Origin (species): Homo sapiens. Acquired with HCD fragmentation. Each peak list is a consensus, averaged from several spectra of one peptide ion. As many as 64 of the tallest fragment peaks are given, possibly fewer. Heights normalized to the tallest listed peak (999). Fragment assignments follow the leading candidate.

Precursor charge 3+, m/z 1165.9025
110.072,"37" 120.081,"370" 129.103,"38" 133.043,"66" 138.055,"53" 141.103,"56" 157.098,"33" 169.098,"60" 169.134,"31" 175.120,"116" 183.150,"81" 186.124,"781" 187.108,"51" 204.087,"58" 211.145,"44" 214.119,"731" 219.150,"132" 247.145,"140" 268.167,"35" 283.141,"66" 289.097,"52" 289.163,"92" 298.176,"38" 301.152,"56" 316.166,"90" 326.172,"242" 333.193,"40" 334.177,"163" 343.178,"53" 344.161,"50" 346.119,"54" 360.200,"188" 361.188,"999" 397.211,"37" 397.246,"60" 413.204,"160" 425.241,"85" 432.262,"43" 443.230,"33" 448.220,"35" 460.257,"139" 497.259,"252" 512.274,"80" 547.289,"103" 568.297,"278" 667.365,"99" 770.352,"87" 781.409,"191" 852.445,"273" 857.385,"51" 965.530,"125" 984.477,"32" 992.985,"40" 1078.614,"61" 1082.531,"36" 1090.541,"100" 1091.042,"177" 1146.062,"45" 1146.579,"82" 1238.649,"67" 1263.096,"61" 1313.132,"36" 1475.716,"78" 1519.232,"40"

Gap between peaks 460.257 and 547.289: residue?
The residue matching the gap of 87.032 is serine (S), residue mass 87.032.

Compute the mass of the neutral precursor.
Multiplying (m/z − 1.00728) by 3 gives a neutral mass of 3494.686 Da.

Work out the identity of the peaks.
175.120 = y1, 289.163 = y2, 360.200 = y3, 497.259 = y4, 568.297 = y5, 667.365 = y6, 781.409 = y7, 852.445 = y8, 965.530 = y9, 1078.614 = y10, 1238.649 = y11, 1090.541 = y21 2+, 1263.096 = y24 2+, 214.119 = b2, 361.188 = b3, 460.257 = b4, 547.289 = b5, 1146.062 = y22-NH3 2+, 343.178 = b3-H2O, 344.161 = b3-NH3, 443.230 = b4-NH3, 186.124 = a2, 333.193 = a3, 432.262 = a4, 129.103 = int(VG-CO), 157.098 = int(VG), 169.098 = int(VS-H2O), 183.150 = int(PI-CO), 187.108 = int(VS), 211.145 = int(PI), 219.150 = int(VF-CO), 247.145 = int(VF), 268.167 = int(PVA), 289.097 = int(C(cam)Q), 298.176 = int(SPI), 316.166 = int(FVS-H2O), 326.172 = int(PID), 334.177 = int(FVS), 346.119 = int(GC(cam)Q), 397.211 = int(PVAE), 397.246 = int(VSPI), 413.204 = int(SPID), 425.241 = int(PIDV), 110.072 = immonium H, 120.081 = immonium F, 133.043 = immonium C(cam), 1091.042 = y21 2+ iso1, 1146.579 = y22-NH3 2+ iso1

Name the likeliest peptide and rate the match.
NVFVSPIDVGC(cam)QPVAEANAASMC(cam)LLANVAHANR
Estimated confidence: confident, 99%